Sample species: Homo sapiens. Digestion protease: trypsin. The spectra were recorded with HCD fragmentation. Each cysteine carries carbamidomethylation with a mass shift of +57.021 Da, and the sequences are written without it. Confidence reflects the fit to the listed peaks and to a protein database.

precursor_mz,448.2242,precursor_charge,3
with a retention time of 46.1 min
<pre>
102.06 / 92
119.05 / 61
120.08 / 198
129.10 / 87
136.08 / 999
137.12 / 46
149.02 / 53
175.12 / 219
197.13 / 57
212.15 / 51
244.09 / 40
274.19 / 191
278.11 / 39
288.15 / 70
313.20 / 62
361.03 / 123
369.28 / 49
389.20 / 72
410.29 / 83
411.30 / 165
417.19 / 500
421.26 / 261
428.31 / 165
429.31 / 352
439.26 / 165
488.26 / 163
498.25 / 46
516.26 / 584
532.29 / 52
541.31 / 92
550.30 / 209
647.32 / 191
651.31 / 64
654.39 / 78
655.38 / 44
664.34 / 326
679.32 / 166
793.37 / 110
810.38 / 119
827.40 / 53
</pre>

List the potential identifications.
1) RMEVYNEFVR: 99%

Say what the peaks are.
102.06: immonium E | 120.08: immonium F | 136.08: immonium Y | 175.12: y1 | 244.09: NE internal | 274.19: y2 | 278.11: YN internal | 288.15: b2 | 389.20: a3 | 417.19: b3 | 421.26: y3 | 488.26: a4 | 498.25: b4-H2O | 516.26: b4 | 532.29: y4-H2O | 550.30: y4 | 647.32: y5-NH3 | 664.34: y5 | 679.32: b5 | 793.37: b6 | 810.38: y6-NH3 | 827.40: y6

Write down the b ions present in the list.
b2, b3, b4, b5 and b6.

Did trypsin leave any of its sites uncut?
Cleavage did not occur after R1; the total is 1.